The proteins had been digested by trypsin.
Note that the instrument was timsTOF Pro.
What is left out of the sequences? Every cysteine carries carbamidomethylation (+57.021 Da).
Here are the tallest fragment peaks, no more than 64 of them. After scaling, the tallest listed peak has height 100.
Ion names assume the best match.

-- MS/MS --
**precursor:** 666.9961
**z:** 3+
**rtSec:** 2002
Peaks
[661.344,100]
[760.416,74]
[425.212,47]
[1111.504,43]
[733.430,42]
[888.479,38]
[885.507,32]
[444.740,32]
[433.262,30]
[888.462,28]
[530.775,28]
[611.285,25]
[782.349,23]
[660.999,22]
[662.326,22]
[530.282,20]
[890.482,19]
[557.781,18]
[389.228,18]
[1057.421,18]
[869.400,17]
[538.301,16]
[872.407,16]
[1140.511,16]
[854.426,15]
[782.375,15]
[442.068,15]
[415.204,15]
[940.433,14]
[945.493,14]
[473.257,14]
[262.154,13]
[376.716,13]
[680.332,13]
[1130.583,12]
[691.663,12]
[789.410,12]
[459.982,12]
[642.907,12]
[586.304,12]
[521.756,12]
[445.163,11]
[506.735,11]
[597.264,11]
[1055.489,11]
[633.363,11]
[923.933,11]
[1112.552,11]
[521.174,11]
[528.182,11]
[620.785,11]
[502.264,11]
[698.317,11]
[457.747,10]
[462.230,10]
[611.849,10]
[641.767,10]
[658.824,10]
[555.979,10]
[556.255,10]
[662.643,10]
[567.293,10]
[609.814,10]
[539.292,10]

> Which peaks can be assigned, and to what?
{"y_2 +SR": 262.154, "y_3 +Y": 425.212, "y_4 +I": 538.301, "y_6 +DE": 782.375, "y_7 +S": 869.400, "y_8 +A": 940.433, "y_11 +GGG": 1111.504, "y_11 2+": 556.255, "b_3 +YRI": 433.262, "b_5 +PM": 661.344, "b_6 +V": 760.416, "b_7 +Q": 888.479, "b_7 2+": 444.740, "b_8 +G": 945.493, "b_8 2+": 473.257, "b_10 2+ +GG": 530.282, "b_11 +A": 1130.583, "y_12-H2O 2+": 611.285, "b_10-NH3 2+": 521.756, "b_11-H2O": 1112.552, "precursor-H2O 3+": 660.999}

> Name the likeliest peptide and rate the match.
  YRIPMVQGGGASDEIYSR 99%